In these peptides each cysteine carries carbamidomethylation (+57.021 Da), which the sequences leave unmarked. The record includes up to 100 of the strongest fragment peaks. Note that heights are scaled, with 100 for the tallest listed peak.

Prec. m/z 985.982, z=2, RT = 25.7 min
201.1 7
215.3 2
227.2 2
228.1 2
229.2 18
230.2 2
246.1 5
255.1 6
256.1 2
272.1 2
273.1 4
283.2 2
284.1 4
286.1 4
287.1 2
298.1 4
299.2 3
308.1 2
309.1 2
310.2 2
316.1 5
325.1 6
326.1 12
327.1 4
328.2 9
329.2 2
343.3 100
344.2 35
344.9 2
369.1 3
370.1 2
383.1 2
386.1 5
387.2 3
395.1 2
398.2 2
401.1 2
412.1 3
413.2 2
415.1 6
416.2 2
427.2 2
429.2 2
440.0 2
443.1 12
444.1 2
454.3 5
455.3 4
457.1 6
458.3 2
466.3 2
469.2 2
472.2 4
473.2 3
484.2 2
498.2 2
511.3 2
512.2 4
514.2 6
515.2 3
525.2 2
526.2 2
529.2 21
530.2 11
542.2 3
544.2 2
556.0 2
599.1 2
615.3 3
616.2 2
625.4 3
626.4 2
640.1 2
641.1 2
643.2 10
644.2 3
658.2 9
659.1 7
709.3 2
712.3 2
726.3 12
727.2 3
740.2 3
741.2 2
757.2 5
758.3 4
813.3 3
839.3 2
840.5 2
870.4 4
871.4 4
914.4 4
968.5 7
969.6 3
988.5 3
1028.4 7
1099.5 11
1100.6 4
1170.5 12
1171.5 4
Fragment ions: b3-H2O 255.1, y2-NH3 272.1, b3 273.1, a4 316.1, b4-H2O 326.1, y3-NH3 369.1, y3 386.1, b5-NH3 440.0, y4 443.1, y4 13C 444.1, b5 457.1, b5 13C 458.3, y5 542.2, a7 615.3, b7 643.2, b7 13C 644.2, y7 726.3, y7 13C 727.2, y8 813.3, y9 914.4, y10 1028.4, y11 1099.5, y11 13C 1100.6, y12 1170.5, y12 13C 1171.5
Call: ANSAIEGSAAANTSPSVGPNR, very strong, 98%
Mods: none
Theoretical neutral mass: 1969.9453 Da
Share of listed intensity explained: 26%
Backbone bonds with an ion: 12 of 20
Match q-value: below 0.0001
Organism: Bacillus subtilis
Measured neutral mass: 1969.949 Da
Residues whose order the peaks leave open: A1-S3, A4-I5, E6-G7, S8-A9, P15-S16, P19-R21

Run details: Species sampled: Bacillus subtilis subsp. subtilis NCIB 3610 = ATCC 6051 = DSM 10. Sample conditions: strain: NCIB 3610; material: pellicle biofilm cells; time: 28 h. Protein cleavage by trypsin. Fragmented by HCD. Fragment masses are of low resolution, good to about 0.5 m/z.